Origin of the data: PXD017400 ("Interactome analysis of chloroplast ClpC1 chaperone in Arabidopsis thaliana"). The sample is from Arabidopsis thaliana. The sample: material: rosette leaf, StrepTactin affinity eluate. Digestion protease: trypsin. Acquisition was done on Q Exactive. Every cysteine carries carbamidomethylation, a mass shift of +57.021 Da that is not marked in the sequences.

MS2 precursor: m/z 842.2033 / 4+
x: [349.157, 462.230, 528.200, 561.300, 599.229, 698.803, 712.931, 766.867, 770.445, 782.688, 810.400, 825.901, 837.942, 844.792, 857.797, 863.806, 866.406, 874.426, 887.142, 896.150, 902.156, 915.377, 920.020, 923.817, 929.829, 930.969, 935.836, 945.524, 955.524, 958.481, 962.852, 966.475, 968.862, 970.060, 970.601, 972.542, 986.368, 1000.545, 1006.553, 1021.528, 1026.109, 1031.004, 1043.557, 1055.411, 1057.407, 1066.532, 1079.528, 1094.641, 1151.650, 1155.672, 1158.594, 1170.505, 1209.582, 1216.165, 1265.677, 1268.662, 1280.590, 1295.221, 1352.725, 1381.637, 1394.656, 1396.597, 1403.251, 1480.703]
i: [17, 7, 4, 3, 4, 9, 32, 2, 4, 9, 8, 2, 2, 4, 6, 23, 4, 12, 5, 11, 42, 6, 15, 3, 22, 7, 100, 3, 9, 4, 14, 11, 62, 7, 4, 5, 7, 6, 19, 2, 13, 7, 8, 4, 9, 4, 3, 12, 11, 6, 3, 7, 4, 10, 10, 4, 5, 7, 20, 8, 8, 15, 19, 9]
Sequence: GYQIVTN(deam)GTENHLVLWDLRPLGLTGNKVEK
Confidence: 0.95
Calculated mass: 3364.7779 Da
Precursor error: +1.8 ppm
Cleavages seen: 15 of 29
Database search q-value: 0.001
Neutral mass: 3364.784 Da
Residues the ladder does not order: G1-Q3, L13-V14, L15-W16, L18-R19, P20-L21, G22-K30
Ions assigned:
349.157,b3
462.230,b4
561.300,b5
712.931,y13++
770.445,y14++
837.942,precursor-NH3++++
844.792,y22+++
863.806,y23+++
902.156,y24+++
920.020,y16++
935.836,y25+++
945.524,y9
968.862,y26+++
1006.553,y27+++
1026.109,y18++
1094.641,y19++
1151.650,y20++
1155.672,y11
1216.165,y21++
1295.221,y23++
1352.725,y24++
1403.251,y25++